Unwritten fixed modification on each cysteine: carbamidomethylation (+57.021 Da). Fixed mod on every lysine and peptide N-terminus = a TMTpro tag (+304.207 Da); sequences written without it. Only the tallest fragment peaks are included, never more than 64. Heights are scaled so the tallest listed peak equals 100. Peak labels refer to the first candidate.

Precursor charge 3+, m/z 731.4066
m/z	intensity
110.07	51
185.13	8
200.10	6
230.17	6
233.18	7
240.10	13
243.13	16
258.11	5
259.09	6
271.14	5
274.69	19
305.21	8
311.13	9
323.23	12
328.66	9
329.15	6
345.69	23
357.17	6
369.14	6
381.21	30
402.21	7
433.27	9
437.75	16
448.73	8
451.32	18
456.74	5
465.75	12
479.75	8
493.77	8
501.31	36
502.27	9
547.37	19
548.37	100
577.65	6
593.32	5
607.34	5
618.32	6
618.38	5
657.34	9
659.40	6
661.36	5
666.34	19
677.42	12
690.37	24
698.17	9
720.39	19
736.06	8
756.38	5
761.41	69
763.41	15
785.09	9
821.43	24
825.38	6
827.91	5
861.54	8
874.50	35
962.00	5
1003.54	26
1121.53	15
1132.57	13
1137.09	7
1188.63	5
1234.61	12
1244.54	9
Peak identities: 451.32 y1, 548.37 y2, 274.69 y2 2+, 677.42 y3, 861.54 y5, 433.27 b1, 690.37 b3, 761.41 b4, 874.50 b5, 1003.54 b6, 1132.57 b7, 659.40 y3-H2O, 271.14 QAA internal, 311.13 QEA-H2O internal, 329.15 QEA internal, 305.21 intact tag
Likeliest peptide: QQEALEEQAALEPK
Certainty: near certain
Close rivals: nothing close
Formula: C83[13C]14H160N20[15N]4O32 | Calculated monoisotopic mass: 2191.1982 Da | Mass error: -0.1 ppm | Matched intensity: 40% | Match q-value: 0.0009 | Taxon: Homo sapiens

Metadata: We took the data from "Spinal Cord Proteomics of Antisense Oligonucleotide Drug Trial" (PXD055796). The sample was obtained from Homo sapiens. Digestion of the proteins employed trypsin. Spectra were recorded on Orbitrap Astral using HCD fragmentation.